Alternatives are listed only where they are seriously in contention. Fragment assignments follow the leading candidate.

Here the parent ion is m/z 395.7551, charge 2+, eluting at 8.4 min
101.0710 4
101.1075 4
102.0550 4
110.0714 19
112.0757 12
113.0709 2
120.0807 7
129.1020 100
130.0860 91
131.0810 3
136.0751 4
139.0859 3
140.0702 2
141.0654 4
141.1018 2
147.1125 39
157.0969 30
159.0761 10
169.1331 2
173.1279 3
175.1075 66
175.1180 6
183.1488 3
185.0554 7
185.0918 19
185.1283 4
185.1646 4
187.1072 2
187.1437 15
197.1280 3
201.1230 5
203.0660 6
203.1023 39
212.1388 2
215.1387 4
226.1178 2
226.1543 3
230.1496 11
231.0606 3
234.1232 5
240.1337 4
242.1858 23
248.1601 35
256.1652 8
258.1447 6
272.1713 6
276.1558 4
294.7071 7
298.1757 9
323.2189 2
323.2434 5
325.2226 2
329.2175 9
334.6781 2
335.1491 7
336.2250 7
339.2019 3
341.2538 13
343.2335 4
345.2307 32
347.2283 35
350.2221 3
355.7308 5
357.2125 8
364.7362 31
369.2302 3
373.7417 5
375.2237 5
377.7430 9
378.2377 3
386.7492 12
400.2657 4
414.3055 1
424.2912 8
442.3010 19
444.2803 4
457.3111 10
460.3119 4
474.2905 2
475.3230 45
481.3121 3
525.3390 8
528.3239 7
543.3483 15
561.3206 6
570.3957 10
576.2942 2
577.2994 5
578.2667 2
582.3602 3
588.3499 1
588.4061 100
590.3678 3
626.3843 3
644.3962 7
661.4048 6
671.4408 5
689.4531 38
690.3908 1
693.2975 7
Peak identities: 588.4061 [y5], 129.1020 [y1-18], 130.0860 [y1-17], 175.1075 [a2], 475.3230 [y4], 147.1125 [y1], 203.1023 [b2], 689.4531 [y6], 248.1601 [y2], 347.2283 [y3], 345.2307 [y6^2], 242.1858 [int. LK], 185.0918 [b2-18], 442.3010 [int. TLKV], 543.3483 [b5], 187.1437 [int. TL-28], 341.2538 [int. LKV], 386.7492 [precursor-18^2], 230.1496 [y2-18], 570.3957 [y5-18], 457.3111 [y4-18], 329.2175 [y3-18], 298.1757 [b3-18], 525.3390 [b5-18], 336.2250 [y6-18^2], 294.7071 [y5^2], 644.3962 [b6], 201.1230 [int. VT], 671.4408 [y6-18], 343.2335 [int. TLK], 101.1075 [imm(K)], 215.1387 [int. TL], 444.2803 [b4], 626.3843 [b6-18], 197.1280 [int. TL-18], 173.1279 [int. VT-28], 325.2226 [int. TLK-18]
Putative peptide: TTLKVTK [firm, 99%]
Modifications: none; Calculated monoisotopic mass: 789.4960 Da; Matched intensity: 71%; Bonds covered: 6 of 6; Protein match: Titin (TTN, Q8WZ42); Species: Homo sapiens; Precursor neutral mass: 789.496 Da; Residues whose order the peaks leave open: none

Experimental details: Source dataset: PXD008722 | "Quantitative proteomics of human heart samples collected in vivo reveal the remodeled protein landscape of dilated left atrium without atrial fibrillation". Source species: Homo sapiens. The sample: material: right atrium biopsy; clinical group: mitral valve regurgitation; fraction: 2. The sample was digested using trypsin. These are HCD spectra acquired on Q Exactive.